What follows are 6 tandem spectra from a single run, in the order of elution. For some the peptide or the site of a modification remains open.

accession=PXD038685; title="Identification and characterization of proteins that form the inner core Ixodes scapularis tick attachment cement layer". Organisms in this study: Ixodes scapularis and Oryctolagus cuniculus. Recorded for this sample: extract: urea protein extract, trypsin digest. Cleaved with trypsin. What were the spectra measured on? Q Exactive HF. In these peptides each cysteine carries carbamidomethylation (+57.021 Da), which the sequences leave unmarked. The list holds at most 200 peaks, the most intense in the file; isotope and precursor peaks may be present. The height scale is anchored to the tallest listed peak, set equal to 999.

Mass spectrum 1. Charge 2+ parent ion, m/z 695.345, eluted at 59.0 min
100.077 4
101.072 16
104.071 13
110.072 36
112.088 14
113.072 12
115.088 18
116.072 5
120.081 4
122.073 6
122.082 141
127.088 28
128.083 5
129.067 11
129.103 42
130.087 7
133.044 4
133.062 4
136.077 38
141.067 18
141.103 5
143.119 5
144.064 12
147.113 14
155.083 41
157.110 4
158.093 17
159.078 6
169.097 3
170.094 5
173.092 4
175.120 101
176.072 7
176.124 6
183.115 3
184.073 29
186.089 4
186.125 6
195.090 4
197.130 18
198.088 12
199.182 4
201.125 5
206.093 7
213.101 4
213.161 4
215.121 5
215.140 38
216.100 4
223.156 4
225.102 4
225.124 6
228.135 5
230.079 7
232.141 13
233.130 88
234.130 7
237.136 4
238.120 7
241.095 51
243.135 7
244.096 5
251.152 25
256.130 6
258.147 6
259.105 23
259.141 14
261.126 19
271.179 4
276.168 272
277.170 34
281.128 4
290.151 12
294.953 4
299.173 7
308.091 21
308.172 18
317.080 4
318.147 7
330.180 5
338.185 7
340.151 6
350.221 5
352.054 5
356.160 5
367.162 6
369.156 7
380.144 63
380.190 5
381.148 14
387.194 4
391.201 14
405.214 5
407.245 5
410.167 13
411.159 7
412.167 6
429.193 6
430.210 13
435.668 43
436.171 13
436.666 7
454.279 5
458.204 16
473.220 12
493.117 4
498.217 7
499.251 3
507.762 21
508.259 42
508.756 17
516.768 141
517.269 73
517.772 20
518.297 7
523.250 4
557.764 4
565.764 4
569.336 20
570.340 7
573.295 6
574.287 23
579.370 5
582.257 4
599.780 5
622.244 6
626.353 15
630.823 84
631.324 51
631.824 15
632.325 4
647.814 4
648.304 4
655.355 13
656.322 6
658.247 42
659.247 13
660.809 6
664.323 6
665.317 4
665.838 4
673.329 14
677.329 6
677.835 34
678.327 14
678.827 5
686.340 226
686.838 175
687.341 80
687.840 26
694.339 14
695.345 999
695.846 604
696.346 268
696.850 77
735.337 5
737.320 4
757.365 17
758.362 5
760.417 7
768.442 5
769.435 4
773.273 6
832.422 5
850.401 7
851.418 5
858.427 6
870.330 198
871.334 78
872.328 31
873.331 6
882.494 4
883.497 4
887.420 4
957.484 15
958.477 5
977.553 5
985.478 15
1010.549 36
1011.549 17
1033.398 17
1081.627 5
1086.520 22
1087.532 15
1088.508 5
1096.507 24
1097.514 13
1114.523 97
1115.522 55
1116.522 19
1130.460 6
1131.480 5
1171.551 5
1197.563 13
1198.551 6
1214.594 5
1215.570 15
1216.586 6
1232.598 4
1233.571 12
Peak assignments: y1 (175.12), y2 (276.17), y3 (405.21), y4 (518.30), y5 (655.36), y6 (768.44), y8 (1010.55), y10++ (630.82), b2 (243.14), b3 (380.14), b5 (622.24), b6 (735.34), b8 (985.48), b9 (1114.52), b9++ (557.76), b10 (1215.57), y1-H2O (157.11), y1-NH3 (158.09), y2-NH3 (259.14), y9-NH3++ (565.76), b2-H2O (225.12), b9-H2O (1096.51), b10-H2O (1197.56), b10-NH3 (1198.55), b10-NH3++ (599.78), a2 (215.14), a8 (957.48), a9 (1086.52), parent-H2O++ (686.34), parent++ (695.35), imm. Q (101.07), imm. H (110.07), imm. R-NH3 (112.09), y1 13C (176.12), y2 13C (277.17), b3 13C (381.15), y10++ 13C (631.32), y10++ 13C2 (631.82), y10++ 13C3 (632.33), parent-H2O++ 13C (686.84), parent-H2O++ 13C2 (687.34), parent-H2O++ 13C3 (687.84), parent++ 13C (695.85), parent++ 13C2 (696.35), parent++ 13C3 (696.85), y8 13C (1011.55), a9 13C (1087.53), b9-H2O 13C (1097.51), b9 13C (1115.52), b9 13C2 (1116.52)
Possible identities:
1) EIDQNLHIETR + a sodium ion in place of a proton (+21.982 Da) (site open) (0.90)
Measured neutral mass: 1388.675 Da

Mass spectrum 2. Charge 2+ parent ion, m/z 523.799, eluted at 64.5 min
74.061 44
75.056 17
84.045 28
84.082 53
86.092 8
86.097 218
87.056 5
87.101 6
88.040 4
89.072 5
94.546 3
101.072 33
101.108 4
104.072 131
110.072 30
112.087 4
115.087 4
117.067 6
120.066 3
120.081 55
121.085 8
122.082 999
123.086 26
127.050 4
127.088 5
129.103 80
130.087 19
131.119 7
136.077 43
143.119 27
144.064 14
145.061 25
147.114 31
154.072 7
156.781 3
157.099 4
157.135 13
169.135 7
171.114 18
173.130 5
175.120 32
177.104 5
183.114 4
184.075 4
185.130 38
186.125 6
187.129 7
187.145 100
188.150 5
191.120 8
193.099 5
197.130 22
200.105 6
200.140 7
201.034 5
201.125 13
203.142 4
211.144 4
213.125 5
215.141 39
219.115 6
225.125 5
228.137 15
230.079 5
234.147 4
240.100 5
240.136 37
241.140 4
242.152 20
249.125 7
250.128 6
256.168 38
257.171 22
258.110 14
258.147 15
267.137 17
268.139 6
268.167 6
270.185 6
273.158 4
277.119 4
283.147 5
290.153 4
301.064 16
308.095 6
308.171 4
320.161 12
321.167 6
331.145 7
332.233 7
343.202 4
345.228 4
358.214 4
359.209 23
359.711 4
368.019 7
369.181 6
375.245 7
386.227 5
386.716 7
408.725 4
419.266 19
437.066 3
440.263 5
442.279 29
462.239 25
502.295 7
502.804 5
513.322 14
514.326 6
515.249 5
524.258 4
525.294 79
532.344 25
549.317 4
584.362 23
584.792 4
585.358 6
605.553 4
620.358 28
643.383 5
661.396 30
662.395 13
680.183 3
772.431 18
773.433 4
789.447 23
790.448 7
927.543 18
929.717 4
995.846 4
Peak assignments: y1 (147.11), y3 (332.23), y4 (419.27), y5 (532.34), y6 (661.40), y7 (789.45), b1 (145.06), b2 (258.15), b4 (515.25), y1-H2O (129.10), y1-NH3 (130.09), y4-H2O++ (201.13), y6-H2O (643.38), y7-NH3 (772.43), y7-H2O++ (386.23), y7-NH3++ (386.72), b2-H2O (240.14), b3-NH3 (369.18), a1 (117.07), a3 (358.21), imm. T (74.06), imm. E-H2O (84.05), imm. K-NH3 (84.08), imm. L/I (86.10), imm. Q (101.07), imm. K (101.11), imm. L/I 13C (87.10), b2-H2O 13C (241.14), y6 13C (662.40), y7-NH3 13C (773.43), y7 13C (790.45)
Possible identities:
1) (carb)-TLQELSGKK (0.75)
Measured neutral mass: 1045.583 Da

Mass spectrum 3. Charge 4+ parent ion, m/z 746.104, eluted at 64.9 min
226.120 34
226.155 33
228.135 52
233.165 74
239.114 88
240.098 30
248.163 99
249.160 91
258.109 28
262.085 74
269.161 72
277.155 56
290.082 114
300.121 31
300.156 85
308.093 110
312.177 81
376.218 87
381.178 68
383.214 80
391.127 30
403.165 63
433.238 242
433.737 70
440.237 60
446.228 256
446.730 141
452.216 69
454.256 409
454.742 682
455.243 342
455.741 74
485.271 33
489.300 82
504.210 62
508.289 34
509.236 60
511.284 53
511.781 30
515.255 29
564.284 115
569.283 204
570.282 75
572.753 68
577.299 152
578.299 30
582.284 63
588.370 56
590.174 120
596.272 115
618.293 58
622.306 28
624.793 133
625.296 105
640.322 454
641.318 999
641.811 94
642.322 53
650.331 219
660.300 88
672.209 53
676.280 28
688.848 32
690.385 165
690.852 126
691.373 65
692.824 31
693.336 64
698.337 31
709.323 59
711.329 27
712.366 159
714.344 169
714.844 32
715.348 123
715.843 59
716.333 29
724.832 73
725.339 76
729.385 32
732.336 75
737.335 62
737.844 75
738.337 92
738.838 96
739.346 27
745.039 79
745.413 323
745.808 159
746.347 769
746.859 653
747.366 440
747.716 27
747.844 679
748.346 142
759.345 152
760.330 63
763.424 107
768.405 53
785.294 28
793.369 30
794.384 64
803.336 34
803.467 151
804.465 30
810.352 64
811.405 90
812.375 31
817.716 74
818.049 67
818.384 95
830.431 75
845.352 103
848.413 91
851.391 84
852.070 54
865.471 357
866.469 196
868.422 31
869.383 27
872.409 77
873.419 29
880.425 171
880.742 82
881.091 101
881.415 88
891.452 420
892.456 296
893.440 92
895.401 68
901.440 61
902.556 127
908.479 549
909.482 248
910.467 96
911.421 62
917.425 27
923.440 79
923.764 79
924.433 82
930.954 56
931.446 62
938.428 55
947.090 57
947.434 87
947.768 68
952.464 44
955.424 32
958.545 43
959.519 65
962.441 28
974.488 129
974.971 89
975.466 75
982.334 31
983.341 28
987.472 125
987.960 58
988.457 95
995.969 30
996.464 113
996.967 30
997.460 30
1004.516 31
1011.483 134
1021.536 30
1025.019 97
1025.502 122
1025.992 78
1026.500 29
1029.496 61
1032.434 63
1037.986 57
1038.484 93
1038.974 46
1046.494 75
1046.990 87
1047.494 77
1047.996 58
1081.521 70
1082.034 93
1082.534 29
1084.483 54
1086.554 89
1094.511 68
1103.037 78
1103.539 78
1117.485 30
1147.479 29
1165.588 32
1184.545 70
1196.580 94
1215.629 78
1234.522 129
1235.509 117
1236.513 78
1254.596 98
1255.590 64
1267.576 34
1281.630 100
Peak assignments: -
Possible identities: unassigned
Measured neutral mass: 2980.387 Da

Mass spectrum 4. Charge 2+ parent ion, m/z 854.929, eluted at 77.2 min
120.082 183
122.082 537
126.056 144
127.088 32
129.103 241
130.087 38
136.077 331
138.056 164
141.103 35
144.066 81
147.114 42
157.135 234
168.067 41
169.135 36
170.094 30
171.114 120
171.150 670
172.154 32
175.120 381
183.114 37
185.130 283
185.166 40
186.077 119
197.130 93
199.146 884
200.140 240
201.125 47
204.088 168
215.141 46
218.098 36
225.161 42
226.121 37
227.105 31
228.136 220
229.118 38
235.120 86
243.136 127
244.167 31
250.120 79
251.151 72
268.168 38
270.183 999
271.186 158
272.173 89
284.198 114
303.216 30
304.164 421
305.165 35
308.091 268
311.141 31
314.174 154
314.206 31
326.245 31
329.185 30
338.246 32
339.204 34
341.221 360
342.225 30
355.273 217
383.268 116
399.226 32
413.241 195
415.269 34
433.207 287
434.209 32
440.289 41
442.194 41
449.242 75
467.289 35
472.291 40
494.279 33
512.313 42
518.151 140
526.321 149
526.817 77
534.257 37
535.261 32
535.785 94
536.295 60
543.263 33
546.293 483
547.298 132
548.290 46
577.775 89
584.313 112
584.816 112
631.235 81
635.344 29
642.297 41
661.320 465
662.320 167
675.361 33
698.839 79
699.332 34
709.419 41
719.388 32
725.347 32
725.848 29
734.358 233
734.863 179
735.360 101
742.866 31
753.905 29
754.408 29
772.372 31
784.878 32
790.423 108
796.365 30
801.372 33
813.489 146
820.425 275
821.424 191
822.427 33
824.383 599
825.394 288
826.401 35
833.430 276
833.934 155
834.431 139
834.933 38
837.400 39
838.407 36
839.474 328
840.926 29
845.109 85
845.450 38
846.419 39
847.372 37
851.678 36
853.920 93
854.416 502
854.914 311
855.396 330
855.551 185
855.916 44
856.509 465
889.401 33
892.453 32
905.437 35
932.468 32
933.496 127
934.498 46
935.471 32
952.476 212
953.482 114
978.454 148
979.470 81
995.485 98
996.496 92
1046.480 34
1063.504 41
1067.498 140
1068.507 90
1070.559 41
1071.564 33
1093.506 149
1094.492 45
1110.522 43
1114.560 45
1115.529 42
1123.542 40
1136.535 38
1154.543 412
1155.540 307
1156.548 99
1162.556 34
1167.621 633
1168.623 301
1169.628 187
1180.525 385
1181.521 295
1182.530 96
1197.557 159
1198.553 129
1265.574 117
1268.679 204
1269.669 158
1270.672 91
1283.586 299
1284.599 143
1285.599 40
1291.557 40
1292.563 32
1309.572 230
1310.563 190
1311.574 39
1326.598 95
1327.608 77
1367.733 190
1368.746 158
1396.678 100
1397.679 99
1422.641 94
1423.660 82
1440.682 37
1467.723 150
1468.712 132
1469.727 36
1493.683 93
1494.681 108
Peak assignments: -
Possible identities: no reliable match
Measured neutral mass: 1707.843 Da

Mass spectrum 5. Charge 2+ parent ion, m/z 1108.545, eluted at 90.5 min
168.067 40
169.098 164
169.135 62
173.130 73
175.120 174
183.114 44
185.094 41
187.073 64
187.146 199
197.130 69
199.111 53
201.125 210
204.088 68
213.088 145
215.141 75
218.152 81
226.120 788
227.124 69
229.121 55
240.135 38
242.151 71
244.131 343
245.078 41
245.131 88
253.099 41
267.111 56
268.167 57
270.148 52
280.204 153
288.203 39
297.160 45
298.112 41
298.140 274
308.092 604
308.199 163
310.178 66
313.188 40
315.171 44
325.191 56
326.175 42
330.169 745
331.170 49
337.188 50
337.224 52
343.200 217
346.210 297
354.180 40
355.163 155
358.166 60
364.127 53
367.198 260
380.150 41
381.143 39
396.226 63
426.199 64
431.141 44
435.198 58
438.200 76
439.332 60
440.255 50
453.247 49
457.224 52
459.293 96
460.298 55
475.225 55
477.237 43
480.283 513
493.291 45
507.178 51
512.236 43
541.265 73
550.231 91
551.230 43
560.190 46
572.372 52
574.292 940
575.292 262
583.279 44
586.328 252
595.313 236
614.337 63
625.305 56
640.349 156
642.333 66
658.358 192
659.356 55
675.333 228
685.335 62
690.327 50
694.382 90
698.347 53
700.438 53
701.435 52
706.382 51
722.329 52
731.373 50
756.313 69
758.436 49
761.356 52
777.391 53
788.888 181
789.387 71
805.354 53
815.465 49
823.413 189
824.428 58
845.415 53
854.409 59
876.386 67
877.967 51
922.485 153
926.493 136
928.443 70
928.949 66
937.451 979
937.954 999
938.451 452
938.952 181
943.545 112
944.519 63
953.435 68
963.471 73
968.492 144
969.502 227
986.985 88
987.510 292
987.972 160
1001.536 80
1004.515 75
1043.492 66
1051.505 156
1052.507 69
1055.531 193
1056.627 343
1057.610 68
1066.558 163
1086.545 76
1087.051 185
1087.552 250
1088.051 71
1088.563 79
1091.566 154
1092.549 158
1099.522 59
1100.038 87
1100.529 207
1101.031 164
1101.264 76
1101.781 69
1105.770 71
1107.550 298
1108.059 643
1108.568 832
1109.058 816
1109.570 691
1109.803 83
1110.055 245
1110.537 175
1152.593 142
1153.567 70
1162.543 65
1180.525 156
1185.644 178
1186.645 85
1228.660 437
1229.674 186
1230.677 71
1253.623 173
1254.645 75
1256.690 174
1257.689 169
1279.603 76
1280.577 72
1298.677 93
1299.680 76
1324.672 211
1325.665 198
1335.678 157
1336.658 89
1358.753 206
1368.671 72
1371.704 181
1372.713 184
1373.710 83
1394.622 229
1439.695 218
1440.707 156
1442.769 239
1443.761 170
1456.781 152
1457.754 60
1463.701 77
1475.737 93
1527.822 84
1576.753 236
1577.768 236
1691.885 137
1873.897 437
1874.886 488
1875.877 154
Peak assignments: y2 (218.15), y4 (346.21), y5 (459.29), y6 (572.37), y7 (700.44), y8 (815.47), y10 (1056.63), y11 (1185.64), y12 (1256.69), y13 (1371.70), y14 (1442.77), b2 (215.14), y2-NH3 (201.13), y9-NH3 (926.49), y15-H2O++ (777.39), b2-H2O (197.13), b5-H2O (512.24), b7-H2O (756.31), a2 (187.15), parent-H2O++ (1099.52), parent-NH3++ (1100.04), y5 13C (460.30), y11 13C (1186.65), y12 13C (1257.69), y13 13C (1372.71), y13 13C2 (1373.71), y14 13C (1443.76)
Possible identities:
1) TIGEEDEADAELQDQLLGAAK (0.90)
Modified residues: none | Calculated mass: 2215.0492 Da | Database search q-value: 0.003 | Measured neutral mass: 2215.075 Da | Cleavage: one end was not made by the enzyme | Order not fixed by the main ion series: T1-I2, G3-E7, L12-Q13, G18-A19, A20-K21

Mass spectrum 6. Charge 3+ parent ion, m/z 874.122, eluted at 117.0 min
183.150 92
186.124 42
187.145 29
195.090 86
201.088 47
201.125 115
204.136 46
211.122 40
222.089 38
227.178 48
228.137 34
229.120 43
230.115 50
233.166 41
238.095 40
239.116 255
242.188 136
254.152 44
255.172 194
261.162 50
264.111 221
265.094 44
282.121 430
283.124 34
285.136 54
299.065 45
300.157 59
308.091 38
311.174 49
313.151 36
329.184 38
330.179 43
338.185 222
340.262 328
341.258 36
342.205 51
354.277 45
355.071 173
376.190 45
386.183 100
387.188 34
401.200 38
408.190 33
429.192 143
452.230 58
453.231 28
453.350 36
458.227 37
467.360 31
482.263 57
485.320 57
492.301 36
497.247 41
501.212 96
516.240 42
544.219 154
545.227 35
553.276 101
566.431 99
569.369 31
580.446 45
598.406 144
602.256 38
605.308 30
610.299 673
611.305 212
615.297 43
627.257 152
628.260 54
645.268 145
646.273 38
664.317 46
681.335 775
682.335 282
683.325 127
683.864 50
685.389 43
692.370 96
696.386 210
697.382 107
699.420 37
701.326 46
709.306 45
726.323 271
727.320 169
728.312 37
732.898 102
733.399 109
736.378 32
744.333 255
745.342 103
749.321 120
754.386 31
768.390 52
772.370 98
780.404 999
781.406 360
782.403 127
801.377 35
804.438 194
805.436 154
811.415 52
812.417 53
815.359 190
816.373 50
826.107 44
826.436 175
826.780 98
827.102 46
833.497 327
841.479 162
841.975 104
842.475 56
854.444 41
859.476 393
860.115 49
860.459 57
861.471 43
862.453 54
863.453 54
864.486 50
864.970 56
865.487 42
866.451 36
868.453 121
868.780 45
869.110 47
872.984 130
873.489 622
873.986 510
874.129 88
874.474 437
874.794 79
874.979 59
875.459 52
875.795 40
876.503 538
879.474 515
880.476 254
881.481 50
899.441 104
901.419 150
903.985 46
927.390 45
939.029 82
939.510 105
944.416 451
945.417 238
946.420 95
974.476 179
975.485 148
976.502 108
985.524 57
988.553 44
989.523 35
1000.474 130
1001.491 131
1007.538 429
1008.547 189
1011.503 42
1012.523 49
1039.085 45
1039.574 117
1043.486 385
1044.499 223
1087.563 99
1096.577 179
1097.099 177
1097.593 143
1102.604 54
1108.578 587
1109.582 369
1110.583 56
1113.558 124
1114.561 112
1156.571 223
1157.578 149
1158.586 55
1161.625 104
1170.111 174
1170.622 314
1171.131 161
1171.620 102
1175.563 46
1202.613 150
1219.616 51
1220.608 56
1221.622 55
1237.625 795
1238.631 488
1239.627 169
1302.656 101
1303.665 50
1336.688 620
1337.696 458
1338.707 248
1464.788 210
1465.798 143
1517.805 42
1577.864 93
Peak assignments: y2 (338.19), y3 (452.23), y4 (553.28), y5 (610.30), y6 (681.34), y7 (780.40), y8 (879.47), y9 (1007.54), y10 (1108.58), y11 (1237.63), y12 (1336.69), y13 (1464.79), y13++ (732.90), y14 (1577.86), y18++ (988.55), y19++ (1039.09), y20++ (1096.58), y21++ (1170.11), y22+++ (826.11), b2 (282.12), b3 (429.19), b4 (544.22), b5 (645.27), b6 (744.33), b7++ (408.19), b8 (944.42), b9 (1043.49), b10 (1156.57), b12++ (692.37), y6-NH3 (664.32), y8-NH3 (862.45), y9-H2O (989.52), y11-H2O (1219.62), y11-NH3 (1220.61), b2-H2O (264.11), b5-H2O (627.26), b6-H2O (726.32), b12-NH3++ (683.86), a3 (401.20), parent-NH3+++ (868.45), AE internal (201.09), TV internal (201.13), QV internal (228.14), EV internal (229.12), TQ internal (230.12), LK internal (242.19), HF internal (285.14), VAE internal (300.16), TQV-H2O internal (311.17), TQV internal (329.18), VLK internal (341.26), EVL internal (342.21), DTVA internal (387.19), VETQ internal (458.23), HFDT internal (501.21), b2 13C (283.12), y3 13C (453.23), b4 13C (545.23), y5 13C (611.31), b5-H2O 13C (628.26), b5 13C (646.27), y6 13C (682.34), b6-H2O 13C (727.32), y13++ 13C (733.40), b6 13C (745.34), y7 13C (781.41), y7 13C2 (782.40), y8-NH3 13C (863.45), parent-NH3+++ 13C (868.78), parent-NH3+++ 13C2 (869.11), y8 13C (880.48), y8 13C2 (881.48), b8 13C (945.42), b8 13C2 (946.42), y9 13C (1008.55), b9 13C (1044.50), y10 13C (1109.58), y10 13C2 (1110.58), b10 13C (1157.58), b10 13C2 (1158.59), y21++ 13C (1170.62), y21++ 13C2 (1171.13), y11 13C (1238.63), y11 13C2 (1239.63), y12 13C (1337.70), y12 13C2 (1338.71), y13 13C (1465.80)
Possible identities:
1) (carb)-THFDTVAEVLKVETQVVAGTNYR (0.90)
Modified residues: carbamylation on the N-terminus | Calculated mass: 2619.3293 Da | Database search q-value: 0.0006 | Measured neutral mass: 2619.344 Da | Order not fixed by the main ion series: Y22-R23